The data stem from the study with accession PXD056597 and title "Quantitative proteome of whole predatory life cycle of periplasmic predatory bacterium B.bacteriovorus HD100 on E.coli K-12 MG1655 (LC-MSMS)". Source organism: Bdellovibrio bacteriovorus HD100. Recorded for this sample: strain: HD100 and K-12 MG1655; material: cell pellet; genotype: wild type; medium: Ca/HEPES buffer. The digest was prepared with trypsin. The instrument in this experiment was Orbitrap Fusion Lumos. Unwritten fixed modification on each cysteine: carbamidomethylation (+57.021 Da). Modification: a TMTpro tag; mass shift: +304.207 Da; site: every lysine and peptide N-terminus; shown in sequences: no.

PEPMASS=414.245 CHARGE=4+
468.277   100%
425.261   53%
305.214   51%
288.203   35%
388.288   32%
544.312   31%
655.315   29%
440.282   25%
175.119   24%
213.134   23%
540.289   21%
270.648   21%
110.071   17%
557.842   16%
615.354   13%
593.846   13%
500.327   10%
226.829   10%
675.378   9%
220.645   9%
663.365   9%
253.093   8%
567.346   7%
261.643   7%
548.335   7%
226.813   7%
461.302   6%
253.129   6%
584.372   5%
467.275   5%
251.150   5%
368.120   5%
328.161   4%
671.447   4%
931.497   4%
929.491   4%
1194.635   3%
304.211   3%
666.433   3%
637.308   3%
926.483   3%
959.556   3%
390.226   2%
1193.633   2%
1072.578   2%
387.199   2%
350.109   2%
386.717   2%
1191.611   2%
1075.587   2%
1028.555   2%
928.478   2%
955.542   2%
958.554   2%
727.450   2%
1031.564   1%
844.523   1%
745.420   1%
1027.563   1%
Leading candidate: YVKDDHLR (firm)
Modifications: only the fixed ones; Elemental formula: C62[13C]14H122N16[15N]4O20; Calculated monoisotopic mass: 1652.9495 Da; Share of listed intensity explained: 78%; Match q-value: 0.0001; Source protein: Phytoene dehydrogenase (Bd1724, Q6MMB2); Residues whose order the peaks leave open: none
Assigned peaks:
ion	m/z
y1	175.119
y2	288.203
y3	425.261
y3(2+)	213.134
y4	540.289
y4(2+)	270.648
y5	655.315
y5(2+)	328.161
y6(2+)	544.312
y7(2+)	593.846
b1	468.277
b2	567.346
b3(2+)	500.327
b4(2+)	557.842
b5(2+)	615.354
y4-18(2+)	261.643
y5-18	637.308
a1	440.282
HL internal	251.150
DH internal	253.093
DDH internal	368.120
KD internal	548.335
KDD internal	663.365
immonium H	110.071
cleaved tag	305.214